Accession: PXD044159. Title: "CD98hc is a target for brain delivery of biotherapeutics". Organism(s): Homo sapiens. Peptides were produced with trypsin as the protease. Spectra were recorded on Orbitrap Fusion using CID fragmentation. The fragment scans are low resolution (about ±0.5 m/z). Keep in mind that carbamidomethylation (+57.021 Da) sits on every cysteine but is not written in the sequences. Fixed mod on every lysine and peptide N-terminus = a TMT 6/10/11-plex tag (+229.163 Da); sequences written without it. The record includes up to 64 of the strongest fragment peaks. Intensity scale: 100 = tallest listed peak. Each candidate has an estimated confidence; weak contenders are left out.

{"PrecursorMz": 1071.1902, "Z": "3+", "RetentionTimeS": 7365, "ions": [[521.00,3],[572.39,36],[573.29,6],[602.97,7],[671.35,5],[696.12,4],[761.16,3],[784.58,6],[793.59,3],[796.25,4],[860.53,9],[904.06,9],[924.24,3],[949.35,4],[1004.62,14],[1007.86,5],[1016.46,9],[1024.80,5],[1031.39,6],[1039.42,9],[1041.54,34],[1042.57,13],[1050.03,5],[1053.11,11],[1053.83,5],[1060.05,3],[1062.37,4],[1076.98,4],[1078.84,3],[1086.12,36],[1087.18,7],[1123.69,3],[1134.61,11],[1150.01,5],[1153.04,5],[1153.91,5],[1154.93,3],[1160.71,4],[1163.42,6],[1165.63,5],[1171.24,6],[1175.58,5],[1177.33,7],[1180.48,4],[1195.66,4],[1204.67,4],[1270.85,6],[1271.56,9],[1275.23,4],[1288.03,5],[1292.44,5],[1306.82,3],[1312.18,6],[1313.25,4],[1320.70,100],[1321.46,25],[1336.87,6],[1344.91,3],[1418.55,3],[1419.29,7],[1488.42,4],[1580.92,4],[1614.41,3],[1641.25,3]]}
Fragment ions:
- 572.39: y3
- 671.35: y4
- 784.58: y5
- 1041.54: y7
- 1204.67: y8
- 1163.42: b7
- 1292.44: b8
- 860.53: b12++
- 904.06: b13++
- 1004.62: b15++
- 1086.12: b16++
- 1134.61: b17++
- 1320.70: b20++
- 1418.55: b22++
- 1016.46: y16-NH3++ or y16-H2O++
- 573.29: y3 isotope
- 1042.57: y7 isotope
Hits: {"AESHWCYEVQAESSNYPCLVPVK": 0.99}
Modifications: only the fixed ones; Molecular formula: C137[13C]8H217N33[15N]2O43S2; Precursor mass error: -1.0 ppm; Share of listed intensity explained: 56%; Backbone bonds with an ion: 11 of 22; Protein's organism: Homo sapiens; Observed mass: 3210.549 Da